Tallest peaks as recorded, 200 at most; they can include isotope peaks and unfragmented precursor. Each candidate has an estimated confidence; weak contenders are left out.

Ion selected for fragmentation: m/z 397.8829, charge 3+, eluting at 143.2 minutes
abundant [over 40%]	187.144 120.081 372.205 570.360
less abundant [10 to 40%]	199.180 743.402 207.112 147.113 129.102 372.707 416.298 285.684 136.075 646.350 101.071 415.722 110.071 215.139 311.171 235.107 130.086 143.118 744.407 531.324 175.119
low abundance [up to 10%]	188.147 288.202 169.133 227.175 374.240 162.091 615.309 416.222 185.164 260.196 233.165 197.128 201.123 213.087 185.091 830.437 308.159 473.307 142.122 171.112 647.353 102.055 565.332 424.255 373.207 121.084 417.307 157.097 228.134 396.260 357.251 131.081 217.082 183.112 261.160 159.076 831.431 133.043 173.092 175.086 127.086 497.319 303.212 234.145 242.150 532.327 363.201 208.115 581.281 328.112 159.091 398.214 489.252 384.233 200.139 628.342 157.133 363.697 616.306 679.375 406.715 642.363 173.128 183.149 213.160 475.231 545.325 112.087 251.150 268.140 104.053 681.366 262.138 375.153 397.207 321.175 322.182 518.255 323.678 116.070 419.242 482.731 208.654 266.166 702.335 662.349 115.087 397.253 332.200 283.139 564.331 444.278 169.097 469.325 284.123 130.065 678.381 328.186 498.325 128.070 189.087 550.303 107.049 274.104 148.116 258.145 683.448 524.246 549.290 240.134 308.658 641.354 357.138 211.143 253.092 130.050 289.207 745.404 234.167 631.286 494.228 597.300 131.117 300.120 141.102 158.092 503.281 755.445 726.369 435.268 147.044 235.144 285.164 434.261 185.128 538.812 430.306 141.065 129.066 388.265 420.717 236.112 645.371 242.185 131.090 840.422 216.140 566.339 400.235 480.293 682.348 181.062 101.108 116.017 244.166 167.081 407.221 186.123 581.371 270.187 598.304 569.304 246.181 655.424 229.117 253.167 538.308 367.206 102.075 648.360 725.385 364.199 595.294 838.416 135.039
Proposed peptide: TLFSPDDLRK (confident, 99%)
Modifications: none
Elemental formula: C53H86N14O17
Mass error: -2.2 ppm
Measured neutral mass: 1190.627 Da
Order not shown by the fragments: none
Assigned peaks: y1+ = 147.113; y2+ = 303.212; y3+ = 416.298; y3++ = 208.654; y4+ = 531.324; y4++ = 266.166; y5+ = 646.350; y5++ = 323.678; y6+ = 743.402; y6++ = 372.205; y7+ = 830.437; y7++ = 415.722; y8++ = 489.252; y9+++ = 364.199; b2+ = 215.139; y1-H2O+ = 129.102; y1-NH3+ = 130.086; y3-NH3++ = 200.139; y5-H2O+ = 628.342; y6-H2O+ = 725.385; y6-NH3+ = 726.369; y6-H2O++ = 363.201; y7-H2O++ = 406.715; b2-H2O+ = 197.128; a2+ = 187.144; internal-SP-CO = 157.097; internal-SP-H2O = 167.081; internal-SP = 185.091; internal-DL-CO = 201.123; internal-FS-CO = 207.112; internal-PD = 213.087; internal-DL = 229.117; internal-LF-CO = 233.165; internal-FS = 235.107; internal-LF = 261.160; internal-SPD = 300.120; internal-PDD = 328.112; internal-PDDLR = 597.300; Imm-K = 101.108; Imm-R-NH3 = 112.087; Imm-F = 120.081; Imm-F isotope = 121.084; y1-NH3+ isotope = 131.090; y1+ isotope = 148.116; a2+ isotope = 188.147; internal-FS-CO isotope = 208.115; b2+ isotope = 216.140; internal-LF-CO isotope = 234.167; internal-FS isotope = 236.112; y6++ isotope = 372.707; y6++ 2nd isotope = 373.207; y7-H2O++ isotope = 407.221; y7++ isotope = 416.222; y4+ isotope = 532.327; internal-PDDLR isotope = 598.304; y5+ isotope = 647.353; y5+ 2nd isotope = 648.360; y6+ isotope = 744.407; y6+ 2nd isotope = 745.404

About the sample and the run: This sample is of Homo sapiens origin. Recorded for this sample: material: cell line; strain: TYKNUCP. The digestion used trypsin. These are HCD spectra.